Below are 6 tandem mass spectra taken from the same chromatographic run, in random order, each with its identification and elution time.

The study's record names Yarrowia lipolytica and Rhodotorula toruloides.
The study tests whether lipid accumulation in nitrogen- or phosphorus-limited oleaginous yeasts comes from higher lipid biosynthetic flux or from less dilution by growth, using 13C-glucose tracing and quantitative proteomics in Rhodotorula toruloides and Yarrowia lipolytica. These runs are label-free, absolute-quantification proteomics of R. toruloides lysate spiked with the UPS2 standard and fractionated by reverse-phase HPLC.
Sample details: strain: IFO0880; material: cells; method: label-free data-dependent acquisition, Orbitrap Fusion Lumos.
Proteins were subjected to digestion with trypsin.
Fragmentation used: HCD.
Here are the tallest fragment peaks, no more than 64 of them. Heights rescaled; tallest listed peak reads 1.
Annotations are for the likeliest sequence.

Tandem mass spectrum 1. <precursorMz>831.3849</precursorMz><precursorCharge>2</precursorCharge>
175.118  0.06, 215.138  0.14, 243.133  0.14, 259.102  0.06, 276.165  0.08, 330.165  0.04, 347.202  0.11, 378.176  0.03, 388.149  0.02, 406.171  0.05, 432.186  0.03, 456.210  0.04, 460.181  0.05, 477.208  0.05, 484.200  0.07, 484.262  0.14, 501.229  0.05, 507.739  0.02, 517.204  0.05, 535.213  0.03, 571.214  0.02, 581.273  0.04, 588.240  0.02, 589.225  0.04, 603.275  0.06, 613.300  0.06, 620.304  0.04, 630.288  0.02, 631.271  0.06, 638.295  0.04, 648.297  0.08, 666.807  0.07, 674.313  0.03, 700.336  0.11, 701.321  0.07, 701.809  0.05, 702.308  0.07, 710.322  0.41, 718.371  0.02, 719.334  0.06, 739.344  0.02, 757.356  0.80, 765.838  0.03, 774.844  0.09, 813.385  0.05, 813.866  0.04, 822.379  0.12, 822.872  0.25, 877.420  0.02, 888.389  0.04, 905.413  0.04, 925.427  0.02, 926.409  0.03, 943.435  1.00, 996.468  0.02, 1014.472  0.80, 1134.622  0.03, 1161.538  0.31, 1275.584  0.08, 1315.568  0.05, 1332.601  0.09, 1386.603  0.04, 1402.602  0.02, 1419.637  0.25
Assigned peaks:
175.118 → y1 +R
276.165 → y2 +T
347.202 → y3 +A
484.262 → y4 +H
613.300 → y5 +E
700.336 → y6 +S
757.356 → y7 +G
943.435 → y8 +W
1014.472 → y9 +A
507.739 → y9++
1161.538 → y10 +F
581.273 → y10++
1275.584 → y11 +N
638.295 → y11++
1332.601 → y12 +G
666.807 → y12++
1419.637 → y13 +S
710.322 → y13++
774.844 → y14++ +E
243.133 → b2 +LE
330.165 → b3 +S
501.229 → b5 +GN
648.297 → b6 +F
719.334 → b7 +A
905.413 → b8 +W
1315.568 → b12
1386.603 → b13 +A
739.344 → y7-H2O
925.427 → y8-H2O
926.409 → y8-NH3
996.468 → y9-H2O
1402.602 → y13-NH3
701.809 → y13-NH3++
765.838 → y14-H2O++
484.200 → b5-NH3
630.288 → b6-H2O
631.271 → b6-NH3
701.321 → b7-H2O
702.308 → b7-NH3
888.389 → b8-NH3
215.138 → a2
620.304 → a6
877.420 → a8
822.379 → prec-H2O++
822.872 → prec-NH3++
259.102 → int(SGN)
406.171 → int(SGNF)
460.181 → int(WGSE)
Sequences that fit:
1. LESGNFAWGSEHATR: very strong, 99%
Elution time: 42.2 minutes

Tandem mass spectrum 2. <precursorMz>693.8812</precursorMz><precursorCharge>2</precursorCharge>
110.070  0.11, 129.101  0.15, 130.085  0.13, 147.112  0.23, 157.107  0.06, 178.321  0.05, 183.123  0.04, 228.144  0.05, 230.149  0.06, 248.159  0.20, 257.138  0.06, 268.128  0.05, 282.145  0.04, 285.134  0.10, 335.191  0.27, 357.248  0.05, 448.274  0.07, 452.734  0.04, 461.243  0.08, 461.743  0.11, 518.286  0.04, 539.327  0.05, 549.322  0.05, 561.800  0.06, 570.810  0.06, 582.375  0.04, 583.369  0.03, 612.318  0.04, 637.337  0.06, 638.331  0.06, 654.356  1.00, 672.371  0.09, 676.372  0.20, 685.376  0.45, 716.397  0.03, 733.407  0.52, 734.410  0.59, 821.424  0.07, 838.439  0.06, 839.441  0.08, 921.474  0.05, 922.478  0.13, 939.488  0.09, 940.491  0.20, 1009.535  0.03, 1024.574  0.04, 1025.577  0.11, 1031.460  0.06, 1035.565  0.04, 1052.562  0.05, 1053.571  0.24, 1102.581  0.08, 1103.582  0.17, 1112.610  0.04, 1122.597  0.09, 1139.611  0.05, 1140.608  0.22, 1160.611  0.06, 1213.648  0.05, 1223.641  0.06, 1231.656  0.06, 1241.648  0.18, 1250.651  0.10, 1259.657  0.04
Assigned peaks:
147.112 → y1 +K
248.159 → y2 +T
335.191 → y3 +S
448.274 → y4 +L
549.322 → y5 +T
733.407 → y7 +PS
228.144 → b2 +RA
539.327 → b5 +PTL
654.356 → b6 +D
838.439 → b8 +PS
939.488 → b9 +T
1052.562 → b10 +L
1139.611 → b11 +S
129.101 → y1-H2O
130.085 → y1-NH3
230.149 → y2-H2O
637.337 → b6-NH3
921.474 → b9-H2O
461.243 → b9-H2O++
612.318 → b12-NH3++
1024.574 → a10
685.376 → prec-NH3++
Sequences that fit:
1. RAPTLDPSTLSTK: very strong, 99%
Elution time: 40.7 minutes

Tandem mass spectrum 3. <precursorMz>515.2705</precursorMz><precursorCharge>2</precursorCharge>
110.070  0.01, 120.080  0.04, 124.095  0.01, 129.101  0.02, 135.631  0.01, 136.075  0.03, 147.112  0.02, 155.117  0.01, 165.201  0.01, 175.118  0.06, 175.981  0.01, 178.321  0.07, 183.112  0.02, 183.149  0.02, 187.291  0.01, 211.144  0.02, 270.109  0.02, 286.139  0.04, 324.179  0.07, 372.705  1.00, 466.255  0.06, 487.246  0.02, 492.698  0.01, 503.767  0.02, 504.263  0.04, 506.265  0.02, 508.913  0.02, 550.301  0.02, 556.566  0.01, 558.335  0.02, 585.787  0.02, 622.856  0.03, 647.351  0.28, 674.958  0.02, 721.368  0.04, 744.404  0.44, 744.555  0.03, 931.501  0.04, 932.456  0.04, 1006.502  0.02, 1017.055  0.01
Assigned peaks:
175.118 → y1 +R
550.301 → y4 +FLD
647.351 → y5 +P
324.179 → y5++
744.404 → y6 +P
372.705 → y6++
286.139 → b3 +GDI
506.265 → prec-H2O++
183.149 → int(IP-CO)
211.144 → int(IP)
120.080 → imm. F
Sequences that fit:
1. GDIPPFLDR: strong, 90%
Elution time: 62.9 minutes

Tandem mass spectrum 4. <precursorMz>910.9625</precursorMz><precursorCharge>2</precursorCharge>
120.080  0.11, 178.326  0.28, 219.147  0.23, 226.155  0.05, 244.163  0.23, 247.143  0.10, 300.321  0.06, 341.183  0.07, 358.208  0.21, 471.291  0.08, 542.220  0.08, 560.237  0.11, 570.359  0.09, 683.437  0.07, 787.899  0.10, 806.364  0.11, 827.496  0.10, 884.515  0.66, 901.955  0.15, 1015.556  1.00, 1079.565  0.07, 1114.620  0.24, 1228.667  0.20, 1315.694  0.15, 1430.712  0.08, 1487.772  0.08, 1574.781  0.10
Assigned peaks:
244.163 → y2 +PK
358.208 → y3 +N
471.291 → y4 +L
570.359 → y5 +V
683.437 → y6 +L
827.496 → y8 +GS
884.515 → y9 +G
1015.556 → y10 +M
1114.620 → y11 +V
1228.667 → y12 +N
1315.694 → y13 +S
1430.712 → y14 +D
1574.781 → y16 +SG
787.899 → y16++
247.143 → b2 +VF
806.364 → b8
226.155 → y2-H2O
341.183 → y3-NH3
219.147 → a2
901.955 → prec-H2O++
120.080 → imm. F
Sequences that fit:
1. VFSGDSNVMGGSLVLNPK: very strong, 99%
Elution time: 68.7 minutes

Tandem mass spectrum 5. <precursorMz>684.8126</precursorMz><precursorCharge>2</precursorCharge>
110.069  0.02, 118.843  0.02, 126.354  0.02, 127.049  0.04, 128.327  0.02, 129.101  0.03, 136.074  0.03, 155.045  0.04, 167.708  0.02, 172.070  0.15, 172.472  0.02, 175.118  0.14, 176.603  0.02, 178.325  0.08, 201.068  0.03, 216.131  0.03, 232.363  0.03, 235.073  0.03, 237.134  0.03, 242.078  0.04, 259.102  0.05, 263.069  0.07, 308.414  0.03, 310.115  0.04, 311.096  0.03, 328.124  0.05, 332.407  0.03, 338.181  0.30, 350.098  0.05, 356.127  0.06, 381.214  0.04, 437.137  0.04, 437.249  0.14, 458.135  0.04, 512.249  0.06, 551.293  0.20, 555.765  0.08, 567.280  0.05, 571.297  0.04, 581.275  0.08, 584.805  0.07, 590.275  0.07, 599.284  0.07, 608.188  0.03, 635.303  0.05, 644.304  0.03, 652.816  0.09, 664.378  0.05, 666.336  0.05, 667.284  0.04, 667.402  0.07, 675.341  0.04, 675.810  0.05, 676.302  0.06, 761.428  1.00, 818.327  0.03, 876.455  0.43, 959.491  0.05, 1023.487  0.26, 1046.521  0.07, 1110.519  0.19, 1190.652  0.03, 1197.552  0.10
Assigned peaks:
175.118 → y1 +R
338.181 → y2 +Y
437.249 → y3 +V
551.293 → y4 +N
664.378 → y5 +L
761.428 → y6 +P
381.214 → y6++
876.455 → y7 +D
1023.487 → y8 +M[+15.9949]
512.249 → y8++
1110.519 → y9 +S
555.765 → y9++
1197.552 → y10 +S
599.284 → y10++
172.070 → b2 +GN
259.102 → b3 +S
608.188 → b6 +SM[+15.9949]D
818.327 → b8 +PL
959.491 → y8-CH4SO
1046.521 → y9-CH4SO
567.280 → y10-CH4SO++
590.275 → y10-H2O++
155.045 → b2-NH3
242.078 → b3-NH3
328.124 → b4-H2O
652.816 → prec-CH4SO++
675.810 → prec-H2O++
676.302 → prec-NH3++
235.073 → int(SM[+15.9949])
263.069 → int(M[+15.9949]D)
350.098 → int(SM[+15.9949]D)
136.074 → imm. Y
Sequences that fit:
1. GNSSM[+15.9949]DPLNVYR: very strong, 99%
Elution time: 43.0 minutes

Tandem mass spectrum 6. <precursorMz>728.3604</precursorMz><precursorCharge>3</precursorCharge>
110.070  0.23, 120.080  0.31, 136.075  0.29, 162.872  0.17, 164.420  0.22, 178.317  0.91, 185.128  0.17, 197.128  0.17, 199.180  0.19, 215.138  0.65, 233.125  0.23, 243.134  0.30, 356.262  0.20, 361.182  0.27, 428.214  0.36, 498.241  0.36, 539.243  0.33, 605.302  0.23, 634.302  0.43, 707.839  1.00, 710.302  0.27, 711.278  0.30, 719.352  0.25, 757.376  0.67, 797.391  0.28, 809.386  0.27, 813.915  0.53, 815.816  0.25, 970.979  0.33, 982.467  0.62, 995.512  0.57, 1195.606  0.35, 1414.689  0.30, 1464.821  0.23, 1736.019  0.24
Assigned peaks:
361.182 → y3 +ADR
498.241 → y4 +H
797.391 → y7 +DAI
982.467 → y9 +NA
634.302 → y12++ +DGI
707.839 → y13++ +F
757.376 → y14++ +V
813.915 → y15++ +L
970.979 → y18++ +ANE
243.134 → b2 +EL
428.214 → b4 +AN
539.243 → b5-H2O
215.138 → a2
185.128 → int(LA)
110.070 → imm. H
120.080 → imm. F
Sequences that fit:
1. ELANELVFDGINADAIHADR: very strong, 99%
Elution time: 74.4 minutes